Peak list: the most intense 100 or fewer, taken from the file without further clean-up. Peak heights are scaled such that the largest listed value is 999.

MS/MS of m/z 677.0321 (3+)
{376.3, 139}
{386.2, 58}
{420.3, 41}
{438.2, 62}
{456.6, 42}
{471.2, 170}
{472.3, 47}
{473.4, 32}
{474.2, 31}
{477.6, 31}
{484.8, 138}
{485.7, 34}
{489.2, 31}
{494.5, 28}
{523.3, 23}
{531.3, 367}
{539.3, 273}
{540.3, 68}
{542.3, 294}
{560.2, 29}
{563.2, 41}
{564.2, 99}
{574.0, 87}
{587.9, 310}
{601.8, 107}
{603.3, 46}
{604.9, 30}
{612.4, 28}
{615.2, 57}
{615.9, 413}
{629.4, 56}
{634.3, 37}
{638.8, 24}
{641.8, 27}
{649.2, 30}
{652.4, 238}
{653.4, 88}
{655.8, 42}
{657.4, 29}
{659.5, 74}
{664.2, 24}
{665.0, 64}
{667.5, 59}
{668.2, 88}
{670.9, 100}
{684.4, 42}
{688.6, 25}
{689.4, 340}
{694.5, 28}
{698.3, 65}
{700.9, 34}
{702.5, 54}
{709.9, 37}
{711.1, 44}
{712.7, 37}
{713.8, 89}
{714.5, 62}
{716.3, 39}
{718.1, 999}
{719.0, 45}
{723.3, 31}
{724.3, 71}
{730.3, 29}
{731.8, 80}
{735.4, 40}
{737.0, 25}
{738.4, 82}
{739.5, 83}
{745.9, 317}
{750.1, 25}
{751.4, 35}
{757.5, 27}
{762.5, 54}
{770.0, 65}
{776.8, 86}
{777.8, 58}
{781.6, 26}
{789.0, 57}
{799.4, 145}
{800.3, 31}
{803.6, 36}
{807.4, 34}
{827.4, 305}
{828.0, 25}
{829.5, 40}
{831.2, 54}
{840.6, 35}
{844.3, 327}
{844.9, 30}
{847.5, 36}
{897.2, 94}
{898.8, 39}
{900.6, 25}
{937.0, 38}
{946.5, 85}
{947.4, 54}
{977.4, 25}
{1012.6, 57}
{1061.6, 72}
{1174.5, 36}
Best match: (tmt)-LMEVHEDFFLYK(tmt)
ID confidence: 99%
Chemical formula: C91[13C]8H147N17[15N]2O24S; Explained intensity: 43%; Bonds covered: 8 of 11; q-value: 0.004; From protein: Tubulointerstitial nephritis antigen-like (TINAGL1, Q9GZM7); Position in protein: 366-377; Precursor neutral mass: 2028.074 Da; Residues the ladder does not order: M2-E3, V4-E6
Marked peaks: 376.3 = y1, 484.8 = b6++, 531.3 = y6++, 539.3 = y2, 540.3 = y2 iso1, 542.3 = b7++, 603.3 = b3, 615.9 = b8++, 652.4 = y3, 653.4 = y3 iso1, 689.4 = b9++, 713.8 = y9++, 745.9 = b10++, 799.4 = y4, 800.3 = y4 iso1, 827.4 = b11++, 844.3 = y11++, 946.5 = y5, 947.4 = y5 iso1, 1061.6 = y6

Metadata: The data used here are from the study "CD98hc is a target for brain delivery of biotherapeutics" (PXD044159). Origin (species): Homo sapiens. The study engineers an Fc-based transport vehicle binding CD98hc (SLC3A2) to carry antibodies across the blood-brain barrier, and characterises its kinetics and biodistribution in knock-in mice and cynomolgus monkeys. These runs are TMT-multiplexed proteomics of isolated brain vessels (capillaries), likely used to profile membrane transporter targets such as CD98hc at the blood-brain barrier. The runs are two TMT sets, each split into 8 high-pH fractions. Cleavage enzyme: trypsin. Mass spectrometer: Orbitrap Fusion. Fragmentation method: CID. The fragment scans are low resolution (about ±0.5 m/z).